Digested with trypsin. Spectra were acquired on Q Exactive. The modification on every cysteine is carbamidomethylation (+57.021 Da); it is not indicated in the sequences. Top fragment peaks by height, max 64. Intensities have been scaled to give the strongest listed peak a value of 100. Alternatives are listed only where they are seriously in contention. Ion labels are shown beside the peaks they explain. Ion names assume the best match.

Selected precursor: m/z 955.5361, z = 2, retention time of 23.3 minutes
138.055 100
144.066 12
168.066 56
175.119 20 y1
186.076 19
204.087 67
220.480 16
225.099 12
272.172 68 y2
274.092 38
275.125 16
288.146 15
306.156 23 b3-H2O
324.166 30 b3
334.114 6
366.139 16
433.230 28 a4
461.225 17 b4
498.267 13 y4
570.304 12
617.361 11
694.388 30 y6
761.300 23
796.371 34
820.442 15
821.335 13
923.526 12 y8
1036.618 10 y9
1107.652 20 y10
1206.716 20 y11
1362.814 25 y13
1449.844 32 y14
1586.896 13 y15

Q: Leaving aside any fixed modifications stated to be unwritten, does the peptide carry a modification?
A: No, none.

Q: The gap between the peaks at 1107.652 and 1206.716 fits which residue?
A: The residue matching the gap of 99.064 is valine (V), residue mass 99.068.

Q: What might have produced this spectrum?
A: VSHHSGVVALTKPVPEPR (99%)

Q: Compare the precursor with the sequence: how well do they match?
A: The m/z should be 955.5340 in theory, so the error is +2.2 ppm.

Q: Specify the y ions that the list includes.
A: y1, y2, y4, y6, y8, y9, y10, y11, y13, y14 and y15.